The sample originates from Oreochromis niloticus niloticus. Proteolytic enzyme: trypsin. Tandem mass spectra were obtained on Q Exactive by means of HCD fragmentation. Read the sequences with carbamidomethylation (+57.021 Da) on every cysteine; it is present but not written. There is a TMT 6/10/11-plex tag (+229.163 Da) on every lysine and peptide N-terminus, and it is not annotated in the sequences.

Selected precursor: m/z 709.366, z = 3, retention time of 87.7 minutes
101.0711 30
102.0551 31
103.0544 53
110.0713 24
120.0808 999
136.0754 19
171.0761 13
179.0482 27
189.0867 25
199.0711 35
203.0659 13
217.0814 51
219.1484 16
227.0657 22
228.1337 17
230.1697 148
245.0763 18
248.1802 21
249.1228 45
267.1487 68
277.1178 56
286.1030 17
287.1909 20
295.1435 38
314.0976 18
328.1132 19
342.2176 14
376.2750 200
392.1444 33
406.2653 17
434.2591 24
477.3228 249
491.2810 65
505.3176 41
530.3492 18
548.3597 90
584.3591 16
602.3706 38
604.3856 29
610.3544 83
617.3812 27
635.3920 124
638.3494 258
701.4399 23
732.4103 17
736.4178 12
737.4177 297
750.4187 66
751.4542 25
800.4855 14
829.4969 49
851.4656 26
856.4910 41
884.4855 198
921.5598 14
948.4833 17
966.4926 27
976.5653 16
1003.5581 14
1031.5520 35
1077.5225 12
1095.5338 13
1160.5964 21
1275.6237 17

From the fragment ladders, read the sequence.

The precursor ion (m/z 709.366, charge 3+) has a neutral mass of 2125.076 Da.

y ladder as read from the C-terminus, with water plus a proton (19.018) as the base:
y1 376.2750: +357.2572 = K(+229.16)
y2 477.3228: +101.0478 = T
y3 548.3597: +71.0369 = A
y4 635.3920: +87.0323 = S
y5 750.4187: +115.0267 = D
y6 851.4656: +101.0469 = T
y7 966.4926: +115.0270 = D
y8 1095.5338: +129.0412 = E
Beyond the last y ion, up to the whole peptide (MH+): 1030.55 = a gap (residues unknown)

With a proton (1.007) as the starting point, the b ladder from the N-terminus reads:
b1 287.1909: +286.1836 = G with the terminal +229.16
b2 434.2591: +147.0682 = F
b3 491.2810: +57.0219 = G
b4 638.3494: +147.0684 = F
b5 737.4177: +99.0683 = V
b6 884.4855: +147.0678 = F
b7 1031.5520: +147.0665 = F
b8 1160.5964: +129.0444 = E
b9 1275.6237: +115.0273 = D

We match the spectrum to GFGFVFFEDTDSATK, calculated mass 2125.077 Da.

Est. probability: 99%
Peak annotations:
102.0551 imm(E)
120.0808 imm(F)
189.0867 internal DT-CO
199.0711 internal DT-H2O
203.0659 internal DS
217.0814 internal DT
227.0657 internal ED-H2O
230.1697 tag ion
245.0763 internal ED
249.1228 internal FE-CO
267.1487 internal FF-CO
277.1178 internal FE
287.1909 b1
295.1435 internal FF
376.2750 y1
392.1444 internal FED
406.2653 a2
434.2591 b2
477.3228 y2
491.2810 b3
530.3492 y3-H2O
548.3597 y3
610.3544 a4
617.3812 y4-H2O
635.3920 y4
638.3494 b4
732.4103 y5-H2O
737.4177 b5
750.4187 y5
851.4656 y6
856.4910 a6
884.4855 b6
948.4833 y7-H2O
966.4926 y7
1003.5581 a7
1031.5520 b7
1077.5225 y8-H2O
1095.5338 y8
1160.5964 b8
1275.6237 b9
Further peaks fit a co-eluting peptide: SALTVQFVQGIFVEK (3+, m/z 708.75): y2 505.3176, b4 602.3706, y3 604.3856, b5 701.4399, y4 751.4542, b6 829.4969, y6 921.5598, b7 976.5653